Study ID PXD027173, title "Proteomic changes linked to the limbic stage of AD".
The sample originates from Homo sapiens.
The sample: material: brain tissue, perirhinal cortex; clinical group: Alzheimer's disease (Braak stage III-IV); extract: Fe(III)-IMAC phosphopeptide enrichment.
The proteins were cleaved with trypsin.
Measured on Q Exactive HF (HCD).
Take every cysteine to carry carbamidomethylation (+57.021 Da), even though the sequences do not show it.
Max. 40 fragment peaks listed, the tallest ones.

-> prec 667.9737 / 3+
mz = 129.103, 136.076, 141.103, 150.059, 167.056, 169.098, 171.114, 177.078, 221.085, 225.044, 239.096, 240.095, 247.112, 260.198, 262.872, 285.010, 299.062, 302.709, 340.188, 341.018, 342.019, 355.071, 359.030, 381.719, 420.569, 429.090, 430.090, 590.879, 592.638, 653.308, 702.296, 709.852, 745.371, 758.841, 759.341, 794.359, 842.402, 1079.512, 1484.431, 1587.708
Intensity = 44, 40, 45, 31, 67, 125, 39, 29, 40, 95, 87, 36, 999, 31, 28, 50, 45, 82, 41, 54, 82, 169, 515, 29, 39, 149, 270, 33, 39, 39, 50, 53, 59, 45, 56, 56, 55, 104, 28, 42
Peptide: LGGAEEERPGT(+79.97)PELAPAPM [90%]
PTMs: phosphorylation on T11 | Explained intensity: 47% | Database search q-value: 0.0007 | Source protein: SH3 and multiple ankyrin repeat domains protein 3 (SHANK3, Q9BYB0) | Neutral mass: 2000.899 Da | Specificity: one end was not made by the enzyme
Annotation:
  141.103 internal AP-CO
  150.059 y1
  169.098 internal AP
  171.114 b2
  247.112 y2
  340.188 internal PEL
  653.308 b13-H3PO4++
  702.296 b13++
  709.852 b14-H3PO4++
  745.371 b15-H3PO4++
  758.841 b14++
  759.341 b14++ 13C
  794.359 b15++
  842.402 b8
  1079.512 b11-H3PO4
  1587.708 b15